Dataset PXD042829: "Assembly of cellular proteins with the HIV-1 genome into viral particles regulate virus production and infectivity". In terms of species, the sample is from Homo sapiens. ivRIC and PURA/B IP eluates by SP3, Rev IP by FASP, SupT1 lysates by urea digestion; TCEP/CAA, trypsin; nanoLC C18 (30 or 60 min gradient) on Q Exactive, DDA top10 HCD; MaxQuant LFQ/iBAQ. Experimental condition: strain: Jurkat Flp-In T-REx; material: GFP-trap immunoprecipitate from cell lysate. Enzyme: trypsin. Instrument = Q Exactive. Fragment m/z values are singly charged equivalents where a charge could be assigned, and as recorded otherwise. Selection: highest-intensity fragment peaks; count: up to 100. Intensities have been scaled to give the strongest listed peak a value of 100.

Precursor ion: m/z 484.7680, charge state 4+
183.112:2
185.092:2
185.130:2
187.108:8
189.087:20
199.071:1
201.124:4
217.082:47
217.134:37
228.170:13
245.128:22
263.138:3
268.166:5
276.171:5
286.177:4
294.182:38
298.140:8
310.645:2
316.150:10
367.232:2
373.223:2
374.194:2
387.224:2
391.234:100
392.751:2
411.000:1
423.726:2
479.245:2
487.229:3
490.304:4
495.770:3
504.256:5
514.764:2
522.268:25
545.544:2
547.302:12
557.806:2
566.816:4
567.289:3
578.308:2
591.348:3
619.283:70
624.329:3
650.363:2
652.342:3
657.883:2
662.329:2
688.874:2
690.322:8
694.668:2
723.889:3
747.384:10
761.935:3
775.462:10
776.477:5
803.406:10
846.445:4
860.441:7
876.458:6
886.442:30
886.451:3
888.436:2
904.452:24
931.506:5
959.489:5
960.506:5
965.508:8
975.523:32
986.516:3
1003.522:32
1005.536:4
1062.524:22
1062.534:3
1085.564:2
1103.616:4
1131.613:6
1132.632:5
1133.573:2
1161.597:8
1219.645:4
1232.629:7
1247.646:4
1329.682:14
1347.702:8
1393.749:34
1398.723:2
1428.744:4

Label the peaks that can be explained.
m/z 294.182: y2 +FK
m/z 391.234: y3 +P
m/z 490.304: y4 +V
m/z 591.348: y5 +T
m/z 1393.749: y12
m/z 187.108: b2 +VS
m/z 316.150: b3 +E
m/z 1161.597: b10
m/z 1232.629: b11 +A
m/z 723.889: b13^2 +IT
m/z 276.171: y2-H2O
m/z 373.223: y3-H2O
m/z 298.140: b3-H2O
m/z 1428.744: b13-H2O
m/z 268.166: internal-AIT-H2O
m/z 286.177: internal-AIT
m/z 504.256: internal-PSYR
m/z 619.283: internal-PSYRN[+0.9840]
m/z 690.322: internal-PSYRN[+0.9840]A

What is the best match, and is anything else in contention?
VSEVKPSYRN[+0.9840]AITVPFK
Estimated probability: 95%

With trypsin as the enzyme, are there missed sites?
Missed after R9; count 1.